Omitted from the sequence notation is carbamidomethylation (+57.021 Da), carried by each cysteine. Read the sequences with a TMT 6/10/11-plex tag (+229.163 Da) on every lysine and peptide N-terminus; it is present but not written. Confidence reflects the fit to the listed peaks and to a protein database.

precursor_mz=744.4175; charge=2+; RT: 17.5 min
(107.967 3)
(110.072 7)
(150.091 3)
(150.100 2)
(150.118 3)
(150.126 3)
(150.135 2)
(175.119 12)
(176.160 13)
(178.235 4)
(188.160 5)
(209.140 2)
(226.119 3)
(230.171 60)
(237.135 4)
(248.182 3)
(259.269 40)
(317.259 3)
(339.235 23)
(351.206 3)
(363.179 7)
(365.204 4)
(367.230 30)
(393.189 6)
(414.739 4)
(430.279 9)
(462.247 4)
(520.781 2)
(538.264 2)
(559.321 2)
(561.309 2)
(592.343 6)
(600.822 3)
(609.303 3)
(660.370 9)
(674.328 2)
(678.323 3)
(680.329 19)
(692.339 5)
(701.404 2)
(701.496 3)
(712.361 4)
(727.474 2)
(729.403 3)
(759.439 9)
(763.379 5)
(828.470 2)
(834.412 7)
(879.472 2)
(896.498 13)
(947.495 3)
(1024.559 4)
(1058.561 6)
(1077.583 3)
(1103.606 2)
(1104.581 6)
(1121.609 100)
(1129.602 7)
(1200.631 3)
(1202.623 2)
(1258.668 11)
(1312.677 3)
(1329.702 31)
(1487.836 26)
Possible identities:
1) HPQHVTEAALR 0.99
Modified residues: only the fixed ones; Elemental formula: C62[13C]4H107N20[15N]O18; Monoisotopic mass: 1486.8207 Da; Precursor mass error: -0.2 ppm; Share of listed intensity explained: 66%; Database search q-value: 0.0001; Order not shown by the fragments: none
Peak annotations:
y1 +R 175.119
y4 +AAL 430.279
y5 +E 559.321
y6 +T 660.370
y7 +V 759.439
y8 +H 896.498
y9 +Q 1024.559
y10 +P 1121.609
y10^2+ 561.309
b1 +H 367.230
b3 +PQ 592.343
b4 +H 729.403
b5 +V 828.470
b5^2+ 414.739
b7 +TE 1058.561
b8 +A 1129.602
b9 +A 1200.631
b9^2+ 600.822
y8-17 879.472
y10-18 1103.606
y10-17 1104.581
b7-18^2+ 520.781
a1 339.235
a4 701.404
parent 1487.836
int HV-28 209.140
int PQ 226.119
int HV 237.135
int PQH 363.179
int PQHV 462.247
int PQHVTE 692.339
imm. H 110.072
cleaved tag 230.171

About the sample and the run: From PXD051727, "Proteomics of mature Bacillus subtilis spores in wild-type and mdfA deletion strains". Sample species: Bacillus subtilis PY79. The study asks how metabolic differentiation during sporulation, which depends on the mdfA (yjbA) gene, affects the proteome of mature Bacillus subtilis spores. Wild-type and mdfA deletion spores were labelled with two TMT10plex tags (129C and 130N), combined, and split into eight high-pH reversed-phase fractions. Sample details: strain: PY79; material: mature spores; extract: high pH reversed-phase peptide fraction; fraction: 3. Protease for the digest: trypsin. Acquisition was done on Orbitrap Fusion.